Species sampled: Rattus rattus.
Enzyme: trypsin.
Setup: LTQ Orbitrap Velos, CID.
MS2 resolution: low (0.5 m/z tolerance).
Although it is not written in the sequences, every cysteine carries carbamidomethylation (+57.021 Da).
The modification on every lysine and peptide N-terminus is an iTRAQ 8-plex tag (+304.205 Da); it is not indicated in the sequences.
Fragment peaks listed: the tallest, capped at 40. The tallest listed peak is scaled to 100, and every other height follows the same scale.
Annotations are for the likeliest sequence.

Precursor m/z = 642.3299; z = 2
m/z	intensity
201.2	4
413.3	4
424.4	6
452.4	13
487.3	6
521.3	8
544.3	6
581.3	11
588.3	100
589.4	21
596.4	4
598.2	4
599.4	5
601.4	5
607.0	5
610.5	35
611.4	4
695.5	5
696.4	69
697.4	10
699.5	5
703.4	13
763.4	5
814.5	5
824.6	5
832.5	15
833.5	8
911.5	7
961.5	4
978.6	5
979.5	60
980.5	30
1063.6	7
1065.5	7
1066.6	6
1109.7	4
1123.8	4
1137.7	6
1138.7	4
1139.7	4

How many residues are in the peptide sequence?
Length: 9 residues.

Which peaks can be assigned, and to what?
487.3: y5
588.3: y6 +T
703.4: y7 +D
832.5: y8 +E
452.4: b1 +F
581.3: b2 +E
696.4: b3 +D
911.5: b6 +TGG
1109.7: b8 +PT
413.3: y4-17
814.5: y8-18
424.4: a1
589.4: y6+i
697.4: b3+i
833.5: y8+i

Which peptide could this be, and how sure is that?
* FEDTGGPTR: 99%

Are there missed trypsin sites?
No, none.

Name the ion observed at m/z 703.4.
Assignment for m/z 703.4: y7, i.e. the last 7 residues (DTGGPTR), charge 1+.

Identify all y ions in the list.
y5, y6, y7 and y8.

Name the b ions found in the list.
b1, b2, b3, b6 and b8.